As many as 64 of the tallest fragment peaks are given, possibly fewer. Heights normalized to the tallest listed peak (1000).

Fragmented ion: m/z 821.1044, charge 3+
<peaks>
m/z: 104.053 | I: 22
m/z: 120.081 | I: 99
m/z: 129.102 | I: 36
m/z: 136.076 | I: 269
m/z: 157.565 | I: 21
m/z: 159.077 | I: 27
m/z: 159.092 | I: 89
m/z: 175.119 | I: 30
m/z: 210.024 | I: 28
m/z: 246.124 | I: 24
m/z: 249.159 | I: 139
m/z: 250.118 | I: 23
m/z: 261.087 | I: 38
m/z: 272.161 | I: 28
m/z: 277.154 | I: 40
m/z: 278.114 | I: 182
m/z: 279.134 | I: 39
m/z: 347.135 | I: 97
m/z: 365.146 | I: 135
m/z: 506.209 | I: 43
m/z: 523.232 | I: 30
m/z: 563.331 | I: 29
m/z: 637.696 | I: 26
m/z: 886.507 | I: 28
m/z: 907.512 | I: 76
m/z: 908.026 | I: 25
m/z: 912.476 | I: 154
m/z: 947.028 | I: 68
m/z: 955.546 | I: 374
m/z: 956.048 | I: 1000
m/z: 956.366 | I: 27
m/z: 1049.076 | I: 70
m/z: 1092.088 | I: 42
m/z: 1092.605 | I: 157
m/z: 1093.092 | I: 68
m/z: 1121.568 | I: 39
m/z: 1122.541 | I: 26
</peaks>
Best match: YNSWPSSLQ(deam)ELLRPTFPGVIR
Match confidence: moderate
Other candidates: YNSWPSSLQELLRPTFPGVIR picked at isotope +1 (very weak)
Observed mass: 2460.291 Da
Peak annotations for the leading candidate: 120.081 -> imm. F, 136.076 -> imm. Y, 159.092 -> imm. W, 175.119 -> y1, 250.118 -> a2, 261.087 -> b2-NH3, 278.114 -> b2, 347.135 -> b3-H2O, 365.146 -> b3, 886.507 -> y8, 907.512 -> y16 2+, 947.028 -> y17-H2O 2+, 956.048 -> y17 2+, 1049.076 -> y18 2+, 1092.605 -> y19 2+

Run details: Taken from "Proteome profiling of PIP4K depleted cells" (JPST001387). The sample was taken from Homo sapiens. Conditions of this sample: strain: U2OS; material: cells. Proteolysis: trypsin. The instrument was Q Exactive.